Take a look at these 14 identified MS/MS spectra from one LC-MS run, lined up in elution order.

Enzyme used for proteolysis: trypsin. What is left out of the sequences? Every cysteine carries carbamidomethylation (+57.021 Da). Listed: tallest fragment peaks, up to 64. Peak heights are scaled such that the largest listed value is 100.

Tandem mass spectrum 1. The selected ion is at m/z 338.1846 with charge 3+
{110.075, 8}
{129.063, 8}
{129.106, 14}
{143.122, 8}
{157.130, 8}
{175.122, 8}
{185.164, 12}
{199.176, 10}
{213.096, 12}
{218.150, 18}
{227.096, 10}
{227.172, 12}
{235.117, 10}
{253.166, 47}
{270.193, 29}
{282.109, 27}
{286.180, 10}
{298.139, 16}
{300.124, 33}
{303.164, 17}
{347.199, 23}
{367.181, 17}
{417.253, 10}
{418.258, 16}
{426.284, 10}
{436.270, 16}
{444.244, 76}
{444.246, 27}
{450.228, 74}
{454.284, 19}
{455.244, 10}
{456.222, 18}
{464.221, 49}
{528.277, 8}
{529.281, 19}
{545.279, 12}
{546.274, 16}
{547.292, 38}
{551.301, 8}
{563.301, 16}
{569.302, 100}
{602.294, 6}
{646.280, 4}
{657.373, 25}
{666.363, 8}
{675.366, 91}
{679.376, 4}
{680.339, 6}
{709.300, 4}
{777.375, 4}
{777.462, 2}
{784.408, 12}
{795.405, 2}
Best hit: LRPSDPEAK 0.99
Elemental formula: C43H73N13O15; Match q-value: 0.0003; Neutral mass: 1011.532 Da
Peak labels: 175.122 b3-H2O++ | 218.150 y2+ | 253.166 b2-NH3+ | 270.193 b2+ | 298.139 PEA internal | 347.199 y3+ | 426.284 a4+ | 436.270 b4-H2O+ | 444.246 y4+ | 450.228 y8++ | 454.284 b4+ | 456.222 RPSD internal | 551.301 b5-H2O+ | 569.302 b5+ | 666.363 b6+ | 777.375 b7-H2O+ | 795.405 b7+

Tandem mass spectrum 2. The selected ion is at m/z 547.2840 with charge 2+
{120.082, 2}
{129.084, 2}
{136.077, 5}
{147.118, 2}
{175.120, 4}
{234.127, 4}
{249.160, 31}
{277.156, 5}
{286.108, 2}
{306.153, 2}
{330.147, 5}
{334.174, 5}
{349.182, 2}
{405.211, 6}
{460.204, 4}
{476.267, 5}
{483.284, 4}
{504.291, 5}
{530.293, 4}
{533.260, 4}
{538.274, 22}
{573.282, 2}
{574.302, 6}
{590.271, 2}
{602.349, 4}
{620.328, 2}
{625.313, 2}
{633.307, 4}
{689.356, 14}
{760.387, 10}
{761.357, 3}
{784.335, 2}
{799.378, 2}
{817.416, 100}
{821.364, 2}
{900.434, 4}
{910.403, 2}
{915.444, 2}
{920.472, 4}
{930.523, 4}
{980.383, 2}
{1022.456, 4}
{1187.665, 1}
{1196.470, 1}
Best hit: YIGASEQAVR 0.90
Elemental formula: C47H76N14O16; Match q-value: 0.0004; Neutral mass: 1092.553 Da
Peak labels: 136.077 immonium Y | 175.120 y1+ | 249.160 a2+ | 277.156 b2+ | 334.174 b3+ | 405.211 b4+ | 538.274 p-H2O++ | 689.356 y6+ | 760.387 y7+ | 817.416 y8+

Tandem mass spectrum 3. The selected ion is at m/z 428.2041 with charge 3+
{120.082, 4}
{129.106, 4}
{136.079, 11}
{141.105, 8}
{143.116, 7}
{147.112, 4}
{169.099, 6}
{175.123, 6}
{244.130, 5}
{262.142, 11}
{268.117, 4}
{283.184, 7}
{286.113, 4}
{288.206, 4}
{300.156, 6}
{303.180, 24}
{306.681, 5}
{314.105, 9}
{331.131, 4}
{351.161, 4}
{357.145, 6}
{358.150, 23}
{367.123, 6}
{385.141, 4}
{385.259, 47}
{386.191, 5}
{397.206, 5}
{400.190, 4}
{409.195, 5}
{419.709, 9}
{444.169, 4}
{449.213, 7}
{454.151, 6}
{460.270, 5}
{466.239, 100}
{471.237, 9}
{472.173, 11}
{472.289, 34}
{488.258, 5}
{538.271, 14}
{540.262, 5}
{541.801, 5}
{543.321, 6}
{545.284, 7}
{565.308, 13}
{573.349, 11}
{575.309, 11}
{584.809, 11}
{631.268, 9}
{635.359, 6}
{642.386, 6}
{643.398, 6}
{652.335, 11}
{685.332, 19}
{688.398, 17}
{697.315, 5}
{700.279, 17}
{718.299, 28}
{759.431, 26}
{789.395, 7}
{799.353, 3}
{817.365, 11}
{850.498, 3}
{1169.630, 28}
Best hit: GHYLCSVYGAR 0.99
Elemental formula: C56H83N17O16S; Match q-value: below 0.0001; Neutral mass: 1281.590 Da
Peak labels: 136.079 immonium Y | 303.180 y3+ | 358.150 b3+ | 409.195 b7++ | 449.213 y4-NH3+ | 466.239 y4+ | 471.237 b4+ | 565.308 y5+ | 631.268 b5+ | 652.335 y6+ | 700.279 b6-H2O+ | 718.299 b6+ | 799.353 b7-H2O+ | 817.365 b7+

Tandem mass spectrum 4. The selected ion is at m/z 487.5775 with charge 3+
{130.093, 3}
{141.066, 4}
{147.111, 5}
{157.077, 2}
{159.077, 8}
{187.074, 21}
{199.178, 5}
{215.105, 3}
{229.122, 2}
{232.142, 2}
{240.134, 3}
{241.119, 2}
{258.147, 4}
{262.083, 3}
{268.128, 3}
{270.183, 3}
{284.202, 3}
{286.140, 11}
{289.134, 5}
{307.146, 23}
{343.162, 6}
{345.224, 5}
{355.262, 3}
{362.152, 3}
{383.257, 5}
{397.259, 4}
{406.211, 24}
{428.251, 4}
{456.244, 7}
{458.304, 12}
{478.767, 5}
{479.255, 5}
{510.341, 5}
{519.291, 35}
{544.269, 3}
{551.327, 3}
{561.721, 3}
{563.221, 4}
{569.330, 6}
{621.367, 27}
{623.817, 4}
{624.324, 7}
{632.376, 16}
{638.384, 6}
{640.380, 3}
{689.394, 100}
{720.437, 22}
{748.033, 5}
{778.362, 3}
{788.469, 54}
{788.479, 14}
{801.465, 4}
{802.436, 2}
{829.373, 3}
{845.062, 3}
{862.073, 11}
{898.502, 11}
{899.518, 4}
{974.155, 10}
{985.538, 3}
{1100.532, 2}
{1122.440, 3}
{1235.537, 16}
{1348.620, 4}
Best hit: DVM(ox)NSPYQIHIK 0.90
Elemental formula: C64H101N17O20S; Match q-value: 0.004; Neutral mass: 1459.711 Da
Peak labels: 147.111 y1+ | 215.105 b2+ | 397.259 y3+ | 510.341 y4+ | 563.221 b5+ | 621.367 y5-NH3+ | 623.817 y10++ | 801.465 y6+ | 898.502 y7+ | 985.538 y8+
Probably mixed in: ILLDNDHYAMEK, charge 3, m/z 487.90; its peaks: 569.330 b5+ | 778.362 y6+ | 1235.537 y10+ | 1348.620 y11+

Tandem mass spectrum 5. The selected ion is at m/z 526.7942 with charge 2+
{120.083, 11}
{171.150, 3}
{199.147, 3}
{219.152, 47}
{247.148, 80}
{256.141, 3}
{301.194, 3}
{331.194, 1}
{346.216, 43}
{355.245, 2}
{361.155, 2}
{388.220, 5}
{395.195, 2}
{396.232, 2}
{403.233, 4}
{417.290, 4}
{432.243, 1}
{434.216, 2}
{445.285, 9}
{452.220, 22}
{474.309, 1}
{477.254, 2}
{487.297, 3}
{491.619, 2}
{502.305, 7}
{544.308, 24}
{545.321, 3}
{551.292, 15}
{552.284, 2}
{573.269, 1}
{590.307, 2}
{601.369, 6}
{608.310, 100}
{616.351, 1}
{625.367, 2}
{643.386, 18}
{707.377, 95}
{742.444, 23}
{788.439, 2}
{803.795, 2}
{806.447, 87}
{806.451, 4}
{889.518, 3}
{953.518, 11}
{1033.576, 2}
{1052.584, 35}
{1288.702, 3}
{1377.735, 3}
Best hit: VFVVGVGM(ox)TK 0.99
Elemental formula: C48H81N11O13S; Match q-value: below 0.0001; Neutral mass: 1051.574 Da
Peak labels: 120.083 immonium F | 171.150 VV-CO internal | 199.147 VV internal | 219.152 a2+ | 247.148 b2+ | 346.216 b3+ | 361.155 GVGM(ox) internal | 388.220 y4-CH4SO+ | 395.195 y3+ | 403.233 FVVG internal | 417.290 a4+ | 434.216 y4-H2O+ | 445.285 b4+ | 452.220 y4+ | 474.309 a5+ | 477.254 y9++ | 502.305 b5+ | 544.308 y6-CH4SO+ | 551.292 y5+ | 590.307 y6-H2O+ | 601.369 b6+ | 608.310 y6+ | 707.377 y7+ | 742.444 y8-CH4SO+ | 788.439 y8-H2O+ | 806.447 y8+ | 889.518 y9-CH4SO+ | 953.518 y9+ | 1052.584 p+

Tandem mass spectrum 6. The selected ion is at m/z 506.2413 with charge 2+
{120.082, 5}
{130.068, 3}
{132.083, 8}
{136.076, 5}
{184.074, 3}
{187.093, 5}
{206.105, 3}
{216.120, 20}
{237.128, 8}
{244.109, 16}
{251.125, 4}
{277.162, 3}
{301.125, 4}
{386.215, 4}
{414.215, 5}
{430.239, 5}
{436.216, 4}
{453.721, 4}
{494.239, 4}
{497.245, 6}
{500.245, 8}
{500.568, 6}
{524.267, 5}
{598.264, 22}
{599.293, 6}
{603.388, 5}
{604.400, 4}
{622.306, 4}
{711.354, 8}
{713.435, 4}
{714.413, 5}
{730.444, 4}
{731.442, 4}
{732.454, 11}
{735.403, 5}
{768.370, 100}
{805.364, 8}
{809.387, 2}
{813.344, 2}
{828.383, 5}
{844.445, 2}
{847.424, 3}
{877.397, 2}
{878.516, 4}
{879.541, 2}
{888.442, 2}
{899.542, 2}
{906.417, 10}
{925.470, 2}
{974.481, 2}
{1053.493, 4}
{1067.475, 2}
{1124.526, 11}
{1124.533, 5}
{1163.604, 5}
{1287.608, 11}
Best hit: GWGLYCAGK 0.85
Elemental formula: C46H66N12O12S; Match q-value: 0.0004; Neutral mass: 1010.468 Da
Peak labels: 136.076 immonium Y | 244.109 b2+ | 301.125 b3+ | 414.215 b4+ | 598.264 y5+ | 711.354 y6+ | 768.370 y7+

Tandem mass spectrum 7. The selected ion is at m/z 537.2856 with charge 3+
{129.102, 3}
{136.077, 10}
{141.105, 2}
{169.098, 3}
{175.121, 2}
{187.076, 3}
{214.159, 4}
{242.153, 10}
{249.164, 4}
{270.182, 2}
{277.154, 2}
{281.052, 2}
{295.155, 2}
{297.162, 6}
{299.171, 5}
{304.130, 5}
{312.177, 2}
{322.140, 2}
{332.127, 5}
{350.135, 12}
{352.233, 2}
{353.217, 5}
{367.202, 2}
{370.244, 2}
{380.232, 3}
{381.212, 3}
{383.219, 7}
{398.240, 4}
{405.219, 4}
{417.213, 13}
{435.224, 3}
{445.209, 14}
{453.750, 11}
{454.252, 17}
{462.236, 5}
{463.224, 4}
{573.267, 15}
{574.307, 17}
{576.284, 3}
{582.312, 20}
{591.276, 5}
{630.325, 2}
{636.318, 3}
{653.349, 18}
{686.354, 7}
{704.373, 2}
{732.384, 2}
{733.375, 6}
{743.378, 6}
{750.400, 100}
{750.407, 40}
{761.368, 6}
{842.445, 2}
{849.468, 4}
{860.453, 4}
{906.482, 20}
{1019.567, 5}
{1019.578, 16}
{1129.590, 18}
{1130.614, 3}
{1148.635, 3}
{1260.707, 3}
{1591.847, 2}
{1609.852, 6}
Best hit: EGYLQIGVPAQAAHR 0.99
Elemental formula: C71H112N22O21; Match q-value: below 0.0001; Neutral mass: 1608.835 Da
Peak labels: 136.077 immonium Y | 169.098 PA internal | 175.121 y1+ | 270.182 IGV internal | 277.154 YL internal | 295.155 y2-NH3+ | 299.171 QIG internal | 312.177 y2+ | 322.140 a3+ | 332.127 b3-H2O+ | 350.135 b3+ | 383.219 y3+ | 398.240 QIGV internal | 435.224 a4+ | 445.209 b4-H2O+ | 453.750 y9++ | 454.252 y4+ | 462.236 GYLQ internal | 463.224 b4+ | 573.267 b5-H2O+ | 582.312 y5+ | 591.276 b5+ | 636.318 y6-NH3+ | 653.349 y6+ | 686.354 b6-H2O+ | 704.373 b6+ | 732.384 y14-NH3++ | 733.375 y7-NH3+ | 743.378 b7-H2O+ | 750.400 y7+ | 842.445 b8-H2O+ | 849.468 y8+ | 860.453 b8+ | 906.482 y9+ | 1019.578 y10+ | 1130.614 y11-NH3+ | 1260.707 y12+ | 1609.852 p+

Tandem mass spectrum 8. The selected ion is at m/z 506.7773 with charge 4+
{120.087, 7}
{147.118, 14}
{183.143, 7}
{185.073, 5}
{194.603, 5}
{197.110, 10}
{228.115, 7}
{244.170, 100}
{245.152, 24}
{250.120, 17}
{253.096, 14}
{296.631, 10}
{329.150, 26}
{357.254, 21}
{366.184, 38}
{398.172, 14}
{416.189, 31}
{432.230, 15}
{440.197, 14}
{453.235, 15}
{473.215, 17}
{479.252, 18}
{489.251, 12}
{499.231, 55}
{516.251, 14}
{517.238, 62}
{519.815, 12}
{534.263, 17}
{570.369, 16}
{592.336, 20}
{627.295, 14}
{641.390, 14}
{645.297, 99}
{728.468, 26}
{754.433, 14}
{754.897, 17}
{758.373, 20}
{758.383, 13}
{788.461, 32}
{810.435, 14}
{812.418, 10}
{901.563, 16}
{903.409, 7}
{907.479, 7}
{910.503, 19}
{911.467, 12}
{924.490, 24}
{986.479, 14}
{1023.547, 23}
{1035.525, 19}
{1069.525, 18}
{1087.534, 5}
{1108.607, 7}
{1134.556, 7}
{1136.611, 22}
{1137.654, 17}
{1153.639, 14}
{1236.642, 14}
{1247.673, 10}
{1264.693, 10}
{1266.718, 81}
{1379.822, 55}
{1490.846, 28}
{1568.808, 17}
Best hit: GRDSTQLLDHLFANVIPK 0.99
Elemental formula: C90H146N26O27; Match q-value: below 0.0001; Neutral mass: 2023.080 Da
Peak labels: 244.170 y2+ | 250.120 b5-H2O++ | 253.096 DH internal | 357.254 y3+ | 398.172 b4-H2O+ | 416.189 b4+ | 499.231 b5-H2O+ | 517.238 b5+ | 519.815 y9++ | 570.369 y5+ | 627.295 b6-H2O+ | 641.390 y6+ | 645.297 b6+ | 754.433 y13++ | 758.383 b7+ | 788.461 y7+ | 901.563 y8+ | 986.479 b9+ | 1136.611 y10-NH3+ | 1153.639 y10+ | 1236.642 b11+ | 1266.718 y11+ | 1379.822 y12+ | 1490.846 y13-NH3+ | 1568.808 b14+

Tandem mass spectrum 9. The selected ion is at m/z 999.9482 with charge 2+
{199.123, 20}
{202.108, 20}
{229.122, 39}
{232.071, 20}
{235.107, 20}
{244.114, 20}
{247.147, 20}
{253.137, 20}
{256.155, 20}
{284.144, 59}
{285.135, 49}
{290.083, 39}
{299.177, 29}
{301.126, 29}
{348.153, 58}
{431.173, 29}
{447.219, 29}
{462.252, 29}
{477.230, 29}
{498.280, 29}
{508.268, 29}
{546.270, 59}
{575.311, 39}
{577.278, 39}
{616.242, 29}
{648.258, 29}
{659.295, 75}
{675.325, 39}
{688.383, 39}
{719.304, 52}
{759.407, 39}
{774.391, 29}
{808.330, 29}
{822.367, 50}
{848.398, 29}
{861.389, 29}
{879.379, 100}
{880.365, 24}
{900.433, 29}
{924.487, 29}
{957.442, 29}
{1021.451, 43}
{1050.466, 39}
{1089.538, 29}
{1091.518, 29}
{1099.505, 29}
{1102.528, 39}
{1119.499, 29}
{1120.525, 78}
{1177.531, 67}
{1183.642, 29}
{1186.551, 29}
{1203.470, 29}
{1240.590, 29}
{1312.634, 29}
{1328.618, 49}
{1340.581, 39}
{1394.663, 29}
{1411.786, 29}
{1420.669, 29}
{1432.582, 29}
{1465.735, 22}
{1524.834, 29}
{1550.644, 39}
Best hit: SLM(ox)PDVYQAVCEGTWNL 0.90
Elemental formula: C87H131N21O29S2; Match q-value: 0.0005; Neutral mass: 1997.882 Da
Peak labels: 229.122 y2-NH3+ | 348.153 b3+ | 659.295 b6+ | 822.367 b7+ | 879.379 y7+ | 1021.451 b9+ | 1102.528 b10-H2O+ | 1120.525 b10+ | 1177.531 y10+ | 1340.581 y11+ | 1550.644 b14-NH3+

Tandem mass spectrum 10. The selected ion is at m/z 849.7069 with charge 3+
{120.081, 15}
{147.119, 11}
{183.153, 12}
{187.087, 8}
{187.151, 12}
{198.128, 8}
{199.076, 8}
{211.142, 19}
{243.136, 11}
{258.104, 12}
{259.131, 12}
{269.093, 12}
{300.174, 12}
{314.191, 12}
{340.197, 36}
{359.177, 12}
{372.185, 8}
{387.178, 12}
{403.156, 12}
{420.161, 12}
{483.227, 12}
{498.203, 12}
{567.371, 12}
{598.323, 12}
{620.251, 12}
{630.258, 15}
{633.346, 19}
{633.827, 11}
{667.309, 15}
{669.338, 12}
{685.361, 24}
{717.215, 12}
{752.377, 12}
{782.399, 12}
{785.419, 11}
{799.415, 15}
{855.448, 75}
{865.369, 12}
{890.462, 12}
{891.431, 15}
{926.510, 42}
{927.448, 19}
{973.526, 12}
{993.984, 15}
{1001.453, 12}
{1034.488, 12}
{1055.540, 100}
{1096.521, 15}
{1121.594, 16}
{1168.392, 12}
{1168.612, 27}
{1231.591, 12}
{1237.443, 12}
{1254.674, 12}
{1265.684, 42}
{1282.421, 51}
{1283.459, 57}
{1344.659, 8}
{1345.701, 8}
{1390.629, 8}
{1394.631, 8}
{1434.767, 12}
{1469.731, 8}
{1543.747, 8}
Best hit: AWGSEM(ox)NCDTNPLEAGLEYFVK 0.90
Elemental formula: C111H163N27O38S2; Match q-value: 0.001; Neutral mass: 2546.099 Da
Peak labels: 120.081 immonium F | 633.346 y11++ | 685.361 y5+ | 855.448 y7+ | 926.510 y8+ | 1055.540 y9+ | 1168.392 b10+ | 1168.612 y10+ | 1265.684 y11+

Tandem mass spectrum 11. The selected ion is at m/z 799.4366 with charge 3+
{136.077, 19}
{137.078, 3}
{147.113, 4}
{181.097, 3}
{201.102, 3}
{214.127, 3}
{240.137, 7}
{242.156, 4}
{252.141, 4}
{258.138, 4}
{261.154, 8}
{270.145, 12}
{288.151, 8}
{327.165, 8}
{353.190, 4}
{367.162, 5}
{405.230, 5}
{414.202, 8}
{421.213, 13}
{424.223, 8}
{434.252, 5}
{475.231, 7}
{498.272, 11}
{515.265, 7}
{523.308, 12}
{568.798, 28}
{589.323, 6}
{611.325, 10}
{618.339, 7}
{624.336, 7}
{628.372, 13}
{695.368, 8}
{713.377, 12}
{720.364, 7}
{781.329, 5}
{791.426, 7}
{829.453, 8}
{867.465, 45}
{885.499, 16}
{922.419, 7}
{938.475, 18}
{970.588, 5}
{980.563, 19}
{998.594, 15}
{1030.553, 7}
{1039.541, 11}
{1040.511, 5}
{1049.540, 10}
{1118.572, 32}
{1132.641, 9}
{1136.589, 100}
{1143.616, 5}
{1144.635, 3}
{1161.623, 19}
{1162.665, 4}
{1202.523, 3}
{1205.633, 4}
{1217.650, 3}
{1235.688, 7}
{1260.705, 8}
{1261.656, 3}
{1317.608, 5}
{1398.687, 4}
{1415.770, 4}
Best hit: SSLLNILSGLYVPTAGSVTVYNK 0.99
Elemental formula: C109H178N26O34; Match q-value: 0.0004; Neutral mass: 2395.288 Da
Peak labels: 136.077 immonium Y | 147.113 y1+ | 261.154 y2+ | 270.145 b3-H2O+ | 288.151 b3+ | 327.165 PTAG internal | 414.202 PTAGS internal | 424.223 y3+ | 568.798 y11++ | 618.339 y12++ | 624.336 y5+ | 628.372 b6+ | 867.465 y8+ | 885.499 b9+ | 980.563 b10-H2O+ | 998.594 b10+ | 1039.541 y10+ | 1118.572 y11-H2O+ | 1136.589 y11+ | 1144.635 b11-NH3+ | 1217.650 y12-H2O+ | 1235.688 y12+ | 1260.705 b12+

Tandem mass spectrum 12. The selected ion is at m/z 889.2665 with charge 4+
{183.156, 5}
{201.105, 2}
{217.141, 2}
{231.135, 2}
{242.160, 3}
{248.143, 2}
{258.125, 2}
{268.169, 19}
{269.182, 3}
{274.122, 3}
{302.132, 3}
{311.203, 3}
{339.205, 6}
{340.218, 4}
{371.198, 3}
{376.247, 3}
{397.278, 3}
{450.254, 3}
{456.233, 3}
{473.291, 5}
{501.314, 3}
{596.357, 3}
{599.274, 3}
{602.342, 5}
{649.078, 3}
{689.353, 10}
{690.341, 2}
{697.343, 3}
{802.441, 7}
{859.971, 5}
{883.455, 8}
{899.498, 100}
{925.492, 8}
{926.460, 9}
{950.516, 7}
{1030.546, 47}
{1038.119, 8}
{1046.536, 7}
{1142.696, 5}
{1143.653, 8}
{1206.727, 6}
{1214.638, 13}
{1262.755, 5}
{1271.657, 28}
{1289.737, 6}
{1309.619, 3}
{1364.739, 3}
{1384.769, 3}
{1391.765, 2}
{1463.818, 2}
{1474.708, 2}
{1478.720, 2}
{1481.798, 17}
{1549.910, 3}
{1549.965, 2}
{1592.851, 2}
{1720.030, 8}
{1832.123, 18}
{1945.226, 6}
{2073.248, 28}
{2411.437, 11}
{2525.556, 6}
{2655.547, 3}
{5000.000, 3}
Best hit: KVFPPNLEKPTLAIIGLIQPLGAIMPISELQGR 0.90
Elemental formula: C165H277N41O43S; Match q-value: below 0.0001; Neutral mass: 3553.037 Da
Peak labels: 339.205 IQP internal | 397.278 IIGL internal | 450.254 y8++ | 473.291 y4+ | 649.078 b18+++ | 689.353 y6+ | 802.441 y7+ | 899.498 y8+ | 1030.546 y9+ | 1143.653 y22-NH3++ | 1214.638 y11+ | 1262.755 b24++ | 1271.657 y12+ | 1384.769 y13+ | 1463.818 y14-H2O+ | 1481.798 y14+ | 1592.851 y15-NH3+ | 1832.123 b17+ | 1945.226 b18+ | 2073.248 b19+ | 2411.437 b23+ | 2655.547 b25+

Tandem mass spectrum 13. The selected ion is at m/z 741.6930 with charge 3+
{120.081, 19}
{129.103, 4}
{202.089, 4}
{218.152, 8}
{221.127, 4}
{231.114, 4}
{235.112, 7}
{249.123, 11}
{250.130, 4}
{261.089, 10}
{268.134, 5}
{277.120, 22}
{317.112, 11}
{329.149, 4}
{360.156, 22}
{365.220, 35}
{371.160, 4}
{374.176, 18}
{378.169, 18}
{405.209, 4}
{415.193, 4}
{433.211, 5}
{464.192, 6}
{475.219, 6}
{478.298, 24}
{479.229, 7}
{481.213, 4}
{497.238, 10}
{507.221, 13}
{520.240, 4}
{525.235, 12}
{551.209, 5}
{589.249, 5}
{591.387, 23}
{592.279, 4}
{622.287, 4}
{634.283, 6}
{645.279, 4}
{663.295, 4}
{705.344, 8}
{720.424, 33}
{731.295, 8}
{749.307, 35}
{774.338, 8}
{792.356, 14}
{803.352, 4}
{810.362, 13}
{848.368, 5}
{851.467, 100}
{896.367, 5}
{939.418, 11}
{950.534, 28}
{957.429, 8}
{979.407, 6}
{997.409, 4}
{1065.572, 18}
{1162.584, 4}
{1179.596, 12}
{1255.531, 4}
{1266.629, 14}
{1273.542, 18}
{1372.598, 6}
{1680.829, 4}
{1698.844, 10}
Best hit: FETFPTSFSNDVMEIIFAK 0.99
Elemental formula: C104H151N21O31S; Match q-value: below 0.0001; Neutral mass: 2222.057 Da
Peak labels: 120.081 immonium F | 129.103 y1-H2O+ | 218.152 y2+ | 231.114 VM internal | 249.123 a2+ | 261.089 ME internal | 277.120 b2+ | 360.156 b3-H2O+ | 365.220 y3+ | 374.176 MEI internal | 378.169 b3+ | 433.211 FPTS internal | 475.219 ETFP internal | 478.298 y4+ | 497.238 a4+ | 507.221 b4-H2O+ | 520.240 PTSFS internal | 525.235 b4+ | 591.387 y5+ | 622.287 b5+ | 634.283 PTSFSN internal | 720.424 y6+ | 792.356 b7-H2O+ | 810.362 b7+ | 851.467 y7+ | 939.418 b8-H2O+ | 950.534 y8+ | 957.429 b8+ | 1065.572 y9+ | 1162.584 y10-NH3+ | 1179.596 y10+ | 1255.531 b11-H2O+ | 1266.629 y11+ | 1273.542 b11+ | 1372.598 b12+ | 1680.829 y15-H2O+ | 1698.844 y15+

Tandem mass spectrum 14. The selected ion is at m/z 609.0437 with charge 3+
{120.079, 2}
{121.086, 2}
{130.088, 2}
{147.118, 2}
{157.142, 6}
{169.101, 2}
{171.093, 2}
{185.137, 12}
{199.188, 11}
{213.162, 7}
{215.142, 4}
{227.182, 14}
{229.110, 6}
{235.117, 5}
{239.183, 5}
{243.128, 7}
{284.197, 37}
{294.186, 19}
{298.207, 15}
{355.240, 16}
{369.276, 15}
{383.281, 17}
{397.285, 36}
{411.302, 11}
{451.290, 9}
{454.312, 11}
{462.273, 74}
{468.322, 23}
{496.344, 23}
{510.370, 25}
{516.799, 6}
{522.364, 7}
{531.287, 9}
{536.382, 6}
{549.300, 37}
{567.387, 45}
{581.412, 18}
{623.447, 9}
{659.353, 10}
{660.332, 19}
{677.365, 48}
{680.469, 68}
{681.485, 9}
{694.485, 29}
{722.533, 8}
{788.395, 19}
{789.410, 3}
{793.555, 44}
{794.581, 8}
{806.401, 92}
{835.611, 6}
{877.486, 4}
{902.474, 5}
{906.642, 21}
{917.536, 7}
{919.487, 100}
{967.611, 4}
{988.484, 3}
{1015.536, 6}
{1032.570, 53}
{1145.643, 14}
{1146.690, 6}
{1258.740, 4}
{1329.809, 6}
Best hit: LAVLVALIILEQSPAFK 0.99
Elemental formula: C88H149N19O22; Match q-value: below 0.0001; Neutral mass: 1824.109 Da
Peak labels: 120.079 immonium F | 130.088 y1-NH3+ | 213.162 VL internal | 284.197 b3+ | 294.186 y2+ | 397.285 b4+ | 462.273 y4+ | 496.344 b5+ | 516.799 y9++ | 531.287 y5-H2O+ | 549.300 y5+ | 567.387 b6+ | 659.353 y6-H2O+ | 660.332 y6-NH3+ | 677.365 y6+ | 680.469 b7+ | 788.395 y7-H2O+ | 793.555 b8+ | 806.401 y7+ | 902.474 y8-NH3+ | 906.642 b9+ | 919.487 y8+ | 1015.536 y9-NH3+ | 1032.570 y9+ | 1145.643 y10+ | 1258.740 y11+